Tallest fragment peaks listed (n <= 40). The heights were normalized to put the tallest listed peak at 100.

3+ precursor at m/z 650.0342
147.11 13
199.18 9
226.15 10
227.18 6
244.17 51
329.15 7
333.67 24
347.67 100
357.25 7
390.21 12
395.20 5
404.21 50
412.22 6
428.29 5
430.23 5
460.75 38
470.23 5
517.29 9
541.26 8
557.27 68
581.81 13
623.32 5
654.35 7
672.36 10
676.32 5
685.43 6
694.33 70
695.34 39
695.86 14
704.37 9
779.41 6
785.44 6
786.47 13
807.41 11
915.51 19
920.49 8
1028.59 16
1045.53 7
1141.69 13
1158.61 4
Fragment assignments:
* 147.11 = y1
* 199.18 = int IL-28
* 226.15 = y2-18
* 227.18 = int IL
* 244.17 = y2
* 329.15 = b3
* 347.67 = b6^2
* 357.25 = y3
* 395.20 = b7-18^2
* 404.21 = b7^2
* 428.29 = y4
* 460.75 = b8^2
* 517.29 = b9^2
* 557.27 = b5
* 581.81 = b10^2
* 623.32 = b11-18^2
* 676.32 = b6-18
* 685.43 = y7
* 694.33 = b6
* 704.37 = b13^2
* 779.41 = a7
* 786.47 = y8
* 807.41 = b7
* 915.51 = y9
* 920.49 = b8
* 1028.59 = y10
* 1141.69 = y11
Possible identities:
1. RGDLDHILIETSGLALPK | firm, 99%
Mods: none | Calculated mass: 1947.0789 Da | Bond coverage: 13 of 17 | Measured neutral mass: 1947.081 Da

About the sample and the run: The peptides result from digestion with trypsin. Note that the instrument was Q Exactive.